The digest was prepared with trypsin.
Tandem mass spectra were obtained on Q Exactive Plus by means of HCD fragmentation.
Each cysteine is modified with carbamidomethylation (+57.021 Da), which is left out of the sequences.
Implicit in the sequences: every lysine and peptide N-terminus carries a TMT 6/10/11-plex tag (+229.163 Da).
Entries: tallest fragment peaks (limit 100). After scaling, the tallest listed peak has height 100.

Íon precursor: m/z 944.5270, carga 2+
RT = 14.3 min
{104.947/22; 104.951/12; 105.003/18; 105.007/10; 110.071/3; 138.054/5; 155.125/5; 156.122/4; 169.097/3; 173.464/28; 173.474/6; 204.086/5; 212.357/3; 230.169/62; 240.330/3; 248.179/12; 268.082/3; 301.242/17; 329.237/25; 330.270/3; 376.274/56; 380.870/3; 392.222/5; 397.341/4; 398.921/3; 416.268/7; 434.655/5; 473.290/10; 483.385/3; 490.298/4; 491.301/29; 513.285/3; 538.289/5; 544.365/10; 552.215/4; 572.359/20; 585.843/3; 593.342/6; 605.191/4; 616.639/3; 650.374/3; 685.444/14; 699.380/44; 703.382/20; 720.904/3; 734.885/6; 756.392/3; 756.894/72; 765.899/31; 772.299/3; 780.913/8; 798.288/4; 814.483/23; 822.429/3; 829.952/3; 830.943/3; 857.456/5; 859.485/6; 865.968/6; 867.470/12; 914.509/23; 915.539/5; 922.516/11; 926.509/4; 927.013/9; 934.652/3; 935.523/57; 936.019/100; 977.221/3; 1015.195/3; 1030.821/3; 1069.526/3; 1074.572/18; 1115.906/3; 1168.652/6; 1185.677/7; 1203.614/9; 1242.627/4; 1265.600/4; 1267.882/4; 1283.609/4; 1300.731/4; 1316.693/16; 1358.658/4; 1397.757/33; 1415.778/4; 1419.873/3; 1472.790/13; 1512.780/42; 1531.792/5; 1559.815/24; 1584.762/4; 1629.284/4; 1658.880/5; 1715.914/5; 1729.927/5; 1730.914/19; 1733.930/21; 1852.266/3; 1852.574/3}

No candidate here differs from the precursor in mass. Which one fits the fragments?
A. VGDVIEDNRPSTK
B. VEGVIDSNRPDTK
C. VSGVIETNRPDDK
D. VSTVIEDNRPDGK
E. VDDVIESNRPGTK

C: VSGVIETNRPDDK.

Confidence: 99%
Ion assignments: 230.169 cleaved tag; 301.242 a1; 329.237 b1; 376.274 y1; 416.268 b2; 473.290 b3; 491.301 y2; 544.365 a4; 572.359 b4; 593.342 b9^2; 685.444 b5; 699.380 b11^2; 703.382 y4; 756.894 b12^2; 814.483 b6; 859.485 y5; 915.539 b7; 935.523 p-H2O^2; 936.019 p-NH3^2; 1074.572 y7; 1168.652 b9-NH3; 1185.677 b9; 1203.614 y8; 1316.693 y9; 1397.757 b11; 1415.778 y10; 1472.790 y11; 1512.780 b12; 1559.815 y12